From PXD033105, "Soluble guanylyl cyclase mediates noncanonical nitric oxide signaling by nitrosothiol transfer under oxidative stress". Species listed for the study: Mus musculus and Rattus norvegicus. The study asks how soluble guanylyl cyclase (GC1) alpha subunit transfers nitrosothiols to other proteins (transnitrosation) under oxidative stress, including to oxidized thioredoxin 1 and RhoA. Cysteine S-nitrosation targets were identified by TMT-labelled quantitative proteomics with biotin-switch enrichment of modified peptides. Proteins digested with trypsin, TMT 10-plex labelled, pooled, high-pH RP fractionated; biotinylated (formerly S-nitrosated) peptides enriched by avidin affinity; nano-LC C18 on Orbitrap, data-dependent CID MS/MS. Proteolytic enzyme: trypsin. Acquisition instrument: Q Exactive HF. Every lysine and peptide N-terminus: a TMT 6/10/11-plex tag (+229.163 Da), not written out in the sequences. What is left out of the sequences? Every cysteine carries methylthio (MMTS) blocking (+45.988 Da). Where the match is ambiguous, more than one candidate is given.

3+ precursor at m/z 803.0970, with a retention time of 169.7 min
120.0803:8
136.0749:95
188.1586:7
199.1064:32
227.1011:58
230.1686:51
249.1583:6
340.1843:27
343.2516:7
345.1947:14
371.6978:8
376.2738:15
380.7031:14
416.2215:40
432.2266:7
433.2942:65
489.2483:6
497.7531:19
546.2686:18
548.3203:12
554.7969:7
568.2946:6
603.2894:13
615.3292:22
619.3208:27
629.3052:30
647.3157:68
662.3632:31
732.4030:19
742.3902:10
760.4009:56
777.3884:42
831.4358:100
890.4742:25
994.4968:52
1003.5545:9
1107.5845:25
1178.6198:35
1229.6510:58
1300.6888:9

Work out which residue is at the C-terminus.
K = lysine.

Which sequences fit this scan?
DSGGTLAYLAPELLDNDGK
Confidence: firm, 99%
Close rivals: none in contention

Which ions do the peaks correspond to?
136.0749: imm. Y, 199.1064: int PE-CO, 227.1011: int PE, 230.1686: whole tag, 340.1843: int PEL, 345.1947: b1, 376.2738: y1, 432.2266: b2, 433.2942: y2, 489.2483: b3, 546.2686: b4, 548.3203: y3, 568.2946: int PELLD, 615.3292: y9++, 619.3208: a5, 629.3052: b5-H2O, 647.3157: b5, 662.3632: y4, 732.4030: a6, 742.3902: b6-H2O, 760.4009: b6, 777.3884: y5, 831.4358: b7, 890.4742: y6, 994.4968: b8, 1003.5545: y7, 1107.5845: b9, 1178.6198: b10, 1229.6510: y9, 1300.6888: y10

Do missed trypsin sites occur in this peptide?
There are none.

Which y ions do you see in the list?
y1, y2, y3, y4, y5, y6, y7, y9 and y10.